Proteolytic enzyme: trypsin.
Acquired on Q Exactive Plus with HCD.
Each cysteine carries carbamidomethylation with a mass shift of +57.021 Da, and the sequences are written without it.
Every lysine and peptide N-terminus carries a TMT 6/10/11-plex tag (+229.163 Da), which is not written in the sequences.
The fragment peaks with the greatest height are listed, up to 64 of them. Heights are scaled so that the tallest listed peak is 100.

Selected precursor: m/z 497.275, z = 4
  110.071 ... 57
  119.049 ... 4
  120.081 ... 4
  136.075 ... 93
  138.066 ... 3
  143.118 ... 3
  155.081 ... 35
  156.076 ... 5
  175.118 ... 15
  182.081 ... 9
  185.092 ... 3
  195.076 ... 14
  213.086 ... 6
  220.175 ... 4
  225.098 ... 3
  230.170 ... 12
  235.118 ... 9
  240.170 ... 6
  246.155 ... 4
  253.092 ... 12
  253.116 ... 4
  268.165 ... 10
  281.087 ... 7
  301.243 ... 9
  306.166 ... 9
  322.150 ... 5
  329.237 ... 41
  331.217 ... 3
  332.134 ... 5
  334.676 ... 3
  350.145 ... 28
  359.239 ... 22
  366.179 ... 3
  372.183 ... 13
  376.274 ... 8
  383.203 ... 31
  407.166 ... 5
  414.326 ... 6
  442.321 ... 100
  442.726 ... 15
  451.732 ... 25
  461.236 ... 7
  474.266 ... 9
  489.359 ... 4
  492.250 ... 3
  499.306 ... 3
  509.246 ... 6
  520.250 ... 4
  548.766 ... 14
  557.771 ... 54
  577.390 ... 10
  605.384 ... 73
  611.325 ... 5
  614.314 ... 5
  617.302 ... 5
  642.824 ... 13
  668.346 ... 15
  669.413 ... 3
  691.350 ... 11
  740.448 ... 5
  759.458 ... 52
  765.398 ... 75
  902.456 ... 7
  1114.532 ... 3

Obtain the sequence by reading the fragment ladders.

The precursor at m/z 497.275 with charge 4+ has a neutral mass of 1985.071 Da.

From a start of water plus a proton (19.018), the y ions read from the C-terminal end:
y1 175.118: +156.100 = R
y2 246.155: +71.037 = A
y3 359.239: +113.084 = L/I
y4 474.266: +115.027 = D
y5 611.325: +137.059 = H
y6 668.346: +57.021 = G
y7 765.398: +97.052 = P
y8 902.456: +137.058 = H
y10 1114.532: +212.076 = possibly D + P
Subtract the last y ion from the whole peptide (MH+): 871.55 = a stretch that the mass alone does not identify

The b ladder begins at 1.007 (a proton) and is read from the N-terminus:
b1 329.237: +328.230 = V with the terminal +229.16
b2 442.321: +113.084 = L/I
b3 605.384: +163.063 = Y
b5 759.458: +154.074 = possibly G + P

b 759.458 plus y 1114.532 differs from the neutral mass plus two protons by 113.10 = L/I

Together the steps give VLY[154.074 Da]L[212.076 Da]HPGHDLAR, with each open stretch written as its mass. Any L could be I.

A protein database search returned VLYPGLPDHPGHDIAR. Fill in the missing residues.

PG weighs 154.074, for the gap of 154.074.
PD weighs 212.080, for the gap of 212.076.
Total: 1985.069 Da calculated, 1985.071 Da from the precursor.

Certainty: very strong, 99%
Assigned peaks: 110.071 = imm. H; 136.075 = imm. Y; 155.081 = PG internal; 175.118 = y1; 185.092 = PD-CO internal; 213.086 = PD internal; 225.098 = DH-CO internal; 230.170 = intact tag; 235.118 = HP internal; 246.155 = y2; 253.092 = DH internal; 268.165 = PGL internal; 301.243 = a1; 306.166 = y5^2; 329.237 = b1; 334.676 = y6^2; 350.145 = PDH internal; 359.239 = y3; 366.179 = HDI internal; 372.183 = y10^3; 383.203 = y7^2; 407.166 = DHPG internal; 414.326 = a2; 442.321 = b2; 442.726 = y8-H2O^2; 451.732 = y8^2; 461.236 = y13^3; 474.266 = y4; 509.246 = y9^2; 520.250 = PGHDI internal; 548.766 = y10-H2O^2; 557.771 = y10^2; 577.390 = a3; 605.384 = b3; 611.325 = y5; 614.314 = y11^2; 617.302 = PGLPDH internal; 642.824 = y12^2; 668.346 = y6; 691.350 = y13^2; 759.458 = b5; 765.398 = y7; 902.456 = y8; 1114.532 = y10